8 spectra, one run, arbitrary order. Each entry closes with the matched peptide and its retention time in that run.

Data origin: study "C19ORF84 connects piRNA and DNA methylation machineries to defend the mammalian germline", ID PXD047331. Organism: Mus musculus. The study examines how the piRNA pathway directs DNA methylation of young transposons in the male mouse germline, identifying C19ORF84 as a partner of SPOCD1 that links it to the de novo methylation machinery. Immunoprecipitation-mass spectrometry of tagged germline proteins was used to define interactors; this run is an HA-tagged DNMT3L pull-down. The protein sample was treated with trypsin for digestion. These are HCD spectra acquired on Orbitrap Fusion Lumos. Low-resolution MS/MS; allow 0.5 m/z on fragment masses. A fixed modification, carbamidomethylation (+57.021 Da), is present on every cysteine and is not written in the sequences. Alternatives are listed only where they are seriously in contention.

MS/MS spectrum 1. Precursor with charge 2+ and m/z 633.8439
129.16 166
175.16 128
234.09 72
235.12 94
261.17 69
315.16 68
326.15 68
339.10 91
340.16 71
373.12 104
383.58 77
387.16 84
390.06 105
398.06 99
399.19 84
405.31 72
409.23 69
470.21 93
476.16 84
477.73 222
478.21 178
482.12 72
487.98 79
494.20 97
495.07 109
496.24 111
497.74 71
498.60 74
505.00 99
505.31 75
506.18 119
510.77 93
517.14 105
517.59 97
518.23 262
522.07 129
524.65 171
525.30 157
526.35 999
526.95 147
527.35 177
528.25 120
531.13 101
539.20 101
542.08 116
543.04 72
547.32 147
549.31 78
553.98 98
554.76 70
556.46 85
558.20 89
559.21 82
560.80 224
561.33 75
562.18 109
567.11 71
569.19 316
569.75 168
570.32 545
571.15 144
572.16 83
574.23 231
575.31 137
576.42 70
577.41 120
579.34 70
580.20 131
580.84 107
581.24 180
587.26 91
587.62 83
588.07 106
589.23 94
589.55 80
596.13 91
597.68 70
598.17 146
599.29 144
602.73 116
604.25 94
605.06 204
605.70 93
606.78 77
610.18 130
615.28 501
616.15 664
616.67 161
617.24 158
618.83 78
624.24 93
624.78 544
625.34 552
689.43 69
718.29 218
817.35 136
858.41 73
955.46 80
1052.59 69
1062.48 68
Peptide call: KSPHVTAPGSASK, probability 99%
Fragment annotation: 129.16 (y1-H2O+), 234.09 (y2+), 409.23 (y9++), 526.35 (y11++), 549.31 (b5+), 624.78 (precursor-H2O++), 718.29 (y8+), 817.35 (y9+), 858.41 (b9-NH3+)
Eluted at 37.9 min

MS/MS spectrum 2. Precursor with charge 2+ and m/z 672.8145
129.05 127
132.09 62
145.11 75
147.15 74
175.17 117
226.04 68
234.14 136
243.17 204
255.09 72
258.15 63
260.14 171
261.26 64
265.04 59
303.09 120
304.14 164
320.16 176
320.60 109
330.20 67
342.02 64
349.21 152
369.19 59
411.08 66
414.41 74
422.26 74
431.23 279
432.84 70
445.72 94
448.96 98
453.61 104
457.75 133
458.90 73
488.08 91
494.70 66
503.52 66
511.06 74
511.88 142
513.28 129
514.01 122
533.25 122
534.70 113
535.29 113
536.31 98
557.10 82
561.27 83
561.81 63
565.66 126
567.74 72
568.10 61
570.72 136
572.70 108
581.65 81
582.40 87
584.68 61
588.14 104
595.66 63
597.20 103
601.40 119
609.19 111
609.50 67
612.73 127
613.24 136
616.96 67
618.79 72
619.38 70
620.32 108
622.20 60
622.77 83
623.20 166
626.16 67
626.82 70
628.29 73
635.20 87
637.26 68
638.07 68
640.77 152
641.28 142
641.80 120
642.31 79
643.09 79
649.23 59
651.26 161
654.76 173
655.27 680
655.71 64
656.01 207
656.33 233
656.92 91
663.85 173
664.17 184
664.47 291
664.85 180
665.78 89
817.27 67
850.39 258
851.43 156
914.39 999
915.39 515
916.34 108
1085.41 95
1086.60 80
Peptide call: TSNQPGTM[+15.9949]HDLK, probability 99%
Fragment annotation: 129.05 (y1-H2O+), 147.15 (y1+), 243.17 (y2-NH3+), 260.14 (y2+), 303.09 (b3+), 431.23 (b4+), 457.75 (y8++), 511.06 (b5-NH3+), 568.10 (b6-NH3+), 622.20 (y11++), 641.28 (y5-H2O+), 663.85 (precursor-H2O++), 817.27 (y7+), 914.39 (y8+), 915.39 (y8+ M+1), 1085.41 (b10+), 1086.60 (b10+ M+1)
Eluted at 40.3 min

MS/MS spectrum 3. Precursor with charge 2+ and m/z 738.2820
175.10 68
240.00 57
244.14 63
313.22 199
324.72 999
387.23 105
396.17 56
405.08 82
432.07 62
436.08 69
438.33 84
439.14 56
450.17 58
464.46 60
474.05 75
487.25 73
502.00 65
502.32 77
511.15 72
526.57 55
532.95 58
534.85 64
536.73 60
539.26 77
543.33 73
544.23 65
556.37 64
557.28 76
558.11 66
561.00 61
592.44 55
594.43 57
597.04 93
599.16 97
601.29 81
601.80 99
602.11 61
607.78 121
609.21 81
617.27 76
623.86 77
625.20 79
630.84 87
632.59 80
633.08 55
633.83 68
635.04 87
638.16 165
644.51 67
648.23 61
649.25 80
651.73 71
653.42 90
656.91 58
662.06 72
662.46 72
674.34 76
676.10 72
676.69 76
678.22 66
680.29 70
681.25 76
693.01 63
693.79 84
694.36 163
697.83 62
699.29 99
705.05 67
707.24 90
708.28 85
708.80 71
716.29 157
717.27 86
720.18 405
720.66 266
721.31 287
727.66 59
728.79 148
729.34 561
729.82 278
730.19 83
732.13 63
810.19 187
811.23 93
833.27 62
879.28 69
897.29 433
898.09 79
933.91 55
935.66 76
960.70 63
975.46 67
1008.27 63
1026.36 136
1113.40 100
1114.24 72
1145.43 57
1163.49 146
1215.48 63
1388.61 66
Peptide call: SSSTSESGDSDNM[+15.9949]R, probability 99%
Fragment annotation: 244.14 (b3-H2O+), 432.07 (b5-H2O+), 436.08 (y3+), 450.17 (b5+), 607.78 (y11++), 638.16 (y5+), 648.23 (b7-H2O+), 729.34 (precursor-H2O++), 810.19 (y7+), 811.23 (y7+ M+1), 879.28 (y8-H2O+), 897.29 (y8+), 1008.27 (y9-H2O+), 1026.36 (y9+), 1113.40 (y10+), 1114.24 (y10+ M+1), 1388.61 (y13+)
Eluted at 30.3 min

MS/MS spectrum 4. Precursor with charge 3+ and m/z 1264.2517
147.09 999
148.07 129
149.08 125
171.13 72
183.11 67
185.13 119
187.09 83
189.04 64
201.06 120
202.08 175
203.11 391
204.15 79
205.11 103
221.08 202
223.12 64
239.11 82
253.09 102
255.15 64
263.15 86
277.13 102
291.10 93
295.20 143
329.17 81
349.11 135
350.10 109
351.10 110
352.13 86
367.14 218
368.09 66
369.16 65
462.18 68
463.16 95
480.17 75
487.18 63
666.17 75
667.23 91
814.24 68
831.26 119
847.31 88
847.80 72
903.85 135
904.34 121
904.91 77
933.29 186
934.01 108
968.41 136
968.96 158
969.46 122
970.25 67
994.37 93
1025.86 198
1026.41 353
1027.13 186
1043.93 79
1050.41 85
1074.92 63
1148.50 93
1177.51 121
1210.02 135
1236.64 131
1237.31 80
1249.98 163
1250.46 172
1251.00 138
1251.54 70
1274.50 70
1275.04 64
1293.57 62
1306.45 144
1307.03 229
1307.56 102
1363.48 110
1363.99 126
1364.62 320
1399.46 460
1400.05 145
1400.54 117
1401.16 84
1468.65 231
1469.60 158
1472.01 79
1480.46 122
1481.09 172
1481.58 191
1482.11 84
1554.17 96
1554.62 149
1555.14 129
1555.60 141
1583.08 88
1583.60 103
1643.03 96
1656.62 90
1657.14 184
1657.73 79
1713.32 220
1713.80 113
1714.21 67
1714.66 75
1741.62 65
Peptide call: STVSILDDHISHYPQLEDPM[+15.9949]GFLNAYM[+15.9949]GFINSF, probability 99%
Fragment annotation: 171.13 (b2-H2O+), 189.04 (b2+), 253.09 (y2+), 349.11 (y3-H2O+), 367.14 (y3+), 368.09 (y3+ M+1), 462.18 (y4-H2O+), 463.16 (y4-NH3+), 480.17 (y4+), 666.17 (y6-H2O+), 667.23 (y6-NH3+), 831.26 (y7+ or b8+), 847.31 (b15++), 904.34 (b16++), 933.29 (b25+++), 968.96 (b17++), 994.37 (y8+), 1026.41 (b18++), 1074.92 (b19++), 1148.50 (b20++), 1250.46 (b22++), 1274.50 (y11-H2O+), 1307.03 (b23++), 1363.99 (b24++), 1399.46 (b25++), 1468.65 (b13+), 1469.60 (b13+ M+1), 1480.46 (y25++ or b26++), 1554.62 (b27++), 1583.08 (b28++), 1656.62 (b29++)
Eluted at 162.1 min

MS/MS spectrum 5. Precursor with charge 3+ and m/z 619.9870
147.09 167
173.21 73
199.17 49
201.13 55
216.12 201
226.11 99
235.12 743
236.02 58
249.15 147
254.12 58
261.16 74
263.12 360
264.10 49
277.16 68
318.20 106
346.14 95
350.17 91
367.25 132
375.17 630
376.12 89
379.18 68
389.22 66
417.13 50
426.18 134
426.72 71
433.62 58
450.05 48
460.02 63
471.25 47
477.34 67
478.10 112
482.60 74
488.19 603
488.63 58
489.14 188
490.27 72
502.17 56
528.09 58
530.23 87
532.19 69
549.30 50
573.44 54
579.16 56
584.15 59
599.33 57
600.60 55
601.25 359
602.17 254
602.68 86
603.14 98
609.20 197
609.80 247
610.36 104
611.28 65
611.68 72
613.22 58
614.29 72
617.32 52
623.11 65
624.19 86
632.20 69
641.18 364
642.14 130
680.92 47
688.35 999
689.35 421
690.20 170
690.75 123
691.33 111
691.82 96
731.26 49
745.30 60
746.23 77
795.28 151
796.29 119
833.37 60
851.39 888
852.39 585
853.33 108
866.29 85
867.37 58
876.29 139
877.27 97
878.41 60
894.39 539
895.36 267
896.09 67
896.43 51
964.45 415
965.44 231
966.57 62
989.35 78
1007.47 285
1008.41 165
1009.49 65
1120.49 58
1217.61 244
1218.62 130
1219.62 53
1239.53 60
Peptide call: DFSQYPGVLYSLLGGNK, probability 99%
Fragment annotation: 147.09 (y1+), 235.12 (a2+), 261.16 (y2+), 263.12 (b2+), 318.20 (y3+), 350.17 (b3+), 375.17 (y4+), 376.12 (y4+ M+1), 426.18 (y8++), 471.25 (y5-NH3+), 478.10 (b4+), 488.19 (y5+), 532.19 (y10++), 601.25 (y6+), 609.80 (y12++), 624.19 (b5-NH3+), 641.18 (b5+), 642.14 (b5+ M+1), 688.35 (y7+), 689.35 (y7+ M+1), 690.75 (y13++), 795.28 (b7+), 833.37 (y8-H2O+), 851.39 (y8+), 852.39 (y8+ M+1), 876.29 (b8-H2O+), 877.27 (b8-H2O+ M+1), 894.39 (b8+), 895.36 (b8+ M+1), 964.45 (y9+), 965.44 (y9+ M+1), 1007.47 (b9+), 1008.41 (b9+ M+1), 1120.49 (y11+), 1217.61 (y12+), 1218.62 (y12+ M+1), 1239.53 (b11-H2O+)
Eluted at 161.4 min

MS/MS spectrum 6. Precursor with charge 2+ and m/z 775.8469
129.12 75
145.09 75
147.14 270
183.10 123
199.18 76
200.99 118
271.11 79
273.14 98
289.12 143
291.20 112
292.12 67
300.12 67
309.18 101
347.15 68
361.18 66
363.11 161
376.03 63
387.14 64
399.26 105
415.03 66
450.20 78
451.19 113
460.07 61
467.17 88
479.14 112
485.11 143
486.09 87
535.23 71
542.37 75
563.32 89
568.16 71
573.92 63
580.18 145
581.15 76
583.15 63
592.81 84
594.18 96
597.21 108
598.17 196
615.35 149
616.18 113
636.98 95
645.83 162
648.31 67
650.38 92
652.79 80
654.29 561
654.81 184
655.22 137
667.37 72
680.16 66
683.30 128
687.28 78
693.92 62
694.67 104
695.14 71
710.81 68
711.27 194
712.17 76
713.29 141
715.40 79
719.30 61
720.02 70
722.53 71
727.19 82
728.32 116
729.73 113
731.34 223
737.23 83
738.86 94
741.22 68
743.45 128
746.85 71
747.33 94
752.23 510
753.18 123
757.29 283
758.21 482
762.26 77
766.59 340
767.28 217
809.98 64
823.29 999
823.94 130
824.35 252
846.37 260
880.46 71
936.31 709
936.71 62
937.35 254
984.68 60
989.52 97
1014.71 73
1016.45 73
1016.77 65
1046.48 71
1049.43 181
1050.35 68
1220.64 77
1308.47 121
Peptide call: SENGNLIAGTDSCGR, probability 99%
Fragment annotation: 479.14 (y4+), 485.11 (b5-NH3+), 594.18 (y5+), 597.21 (b6-H2O+), 598.17 (b6-NH3+), 615.35 (b6+), 695.14 (y6+), 711.27 (b7-NH3+), 712.17 (b7-NH3+ M+1), 728.32 (b7+), 752.23 (y7+), 753.18 (y7+ M+1), 766.59 (precursor-H2O++), 823.29 (y8+), 936.31 (y9+), 1049.43 (y10+), 1050.35 (y10+ M+1), 1220.64 (y12+)
Eluted at 68.9 min

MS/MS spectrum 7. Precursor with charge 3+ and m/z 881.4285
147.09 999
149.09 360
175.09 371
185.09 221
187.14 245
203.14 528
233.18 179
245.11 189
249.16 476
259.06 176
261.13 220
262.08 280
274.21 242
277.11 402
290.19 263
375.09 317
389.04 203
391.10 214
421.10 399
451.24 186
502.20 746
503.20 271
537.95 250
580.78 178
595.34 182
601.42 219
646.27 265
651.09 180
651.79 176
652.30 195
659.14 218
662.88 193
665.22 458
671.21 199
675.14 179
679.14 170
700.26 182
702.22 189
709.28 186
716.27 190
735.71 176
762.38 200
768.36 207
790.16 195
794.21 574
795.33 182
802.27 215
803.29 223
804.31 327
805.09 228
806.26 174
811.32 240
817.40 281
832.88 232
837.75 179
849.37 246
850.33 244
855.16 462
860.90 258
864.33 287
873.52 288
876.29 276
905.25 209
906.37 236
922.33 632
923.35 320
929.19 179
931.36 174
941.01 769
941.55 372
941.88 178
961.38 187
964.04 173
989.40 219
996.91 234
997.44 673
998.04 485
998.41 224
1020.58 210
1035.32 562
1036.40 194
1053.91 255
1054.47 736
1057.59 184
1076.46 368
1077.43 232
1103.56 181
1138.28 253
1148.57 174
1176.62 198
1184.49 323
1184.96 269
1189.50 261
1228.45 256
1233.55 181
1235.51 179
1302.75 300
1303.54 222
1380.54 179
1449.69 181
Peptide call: FLCPAIM[+15.9949]SPSLFNLLQEYPDDR, probability 99%
Fragment annotation: 175.09 (y1+), 203.14 (y3++), 233.18 (a2+), 261.13 (b2+), 290.19 (y2+), 421.10 (b3+), 502.20 (y4+), 503.20 (y4+ M+1), 665.22 (y5+), 702.22 (b6+), 794.21 (y6+), 795.33 (y6+ M+1), 804.31 (b14++), 849.37 (b7+), 860.90 (b15++), 922.33 (y7+), 923.35 (y7+ M+1), 989.40 (b17++), 1035.32 (y8+), 1036.40 (y8+ M+1), 1148.57 (y9+), 1233.55 (b11+), 1380.54 (b12+)
Eluted at 161.2 min

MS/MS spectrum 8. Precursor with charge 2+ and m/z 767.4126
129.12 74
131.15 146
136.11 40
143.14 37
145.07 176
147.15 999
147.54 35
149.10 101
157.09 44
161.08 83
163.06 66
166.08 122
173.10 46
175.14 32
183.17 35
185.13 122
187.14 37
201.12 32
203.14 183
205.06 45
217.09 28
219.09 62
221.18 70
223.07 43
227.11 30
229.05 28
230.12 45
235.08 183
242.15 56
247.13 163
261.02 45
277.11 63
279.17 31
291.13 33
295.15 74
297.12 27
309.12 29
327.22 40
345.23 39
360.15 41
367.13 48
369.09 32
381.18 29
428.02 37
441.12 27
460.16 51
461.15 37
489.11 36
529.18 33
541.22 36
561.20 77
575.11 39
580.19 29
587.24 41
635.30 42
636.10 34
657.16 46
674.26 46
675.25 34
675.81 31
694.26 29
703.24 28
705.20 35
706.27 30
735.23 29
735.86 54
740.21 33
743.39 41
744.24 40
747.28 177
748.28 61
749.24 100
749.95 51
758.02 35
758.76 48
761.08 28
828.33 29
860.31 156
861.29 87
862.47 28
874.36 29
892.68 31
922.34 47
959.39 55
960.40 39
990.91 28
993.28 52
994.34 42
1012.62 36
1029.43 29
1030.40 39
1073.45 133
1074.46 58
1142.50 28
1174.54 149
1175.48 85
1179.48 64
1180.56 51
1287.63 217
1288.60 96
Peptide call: VM[+15.9949]LTNVLWTDLGR, probability 99%
Fragment annotation: 157.09 (y1-H2O+), 175.14 (y1+), 219.09 (a2+), 229.05 (b2-H2O+), 247.13 (b2+), 327.22 (y3-H2O+), 345.23 (y3+), 360.15 (b3+), 460.16 (y4+), 561.20 (y5+), 575.11 (b5+), 657.16 (b6-NH3+), 674.26 (b6+), 747.28 (y6+), 748.28 (y6+ M+1), 860.31 (y7+), 861.29 (y7+ M+1), 959.39 (y8+), 960.40 (y8+ M+1), 1073.45 (y9+), 1174.54 (y10+), 1175.48 (y10+ M+1), 1287.63 (y11+), 1288.60 (y11+ M+1)
Eluted at 132.1 min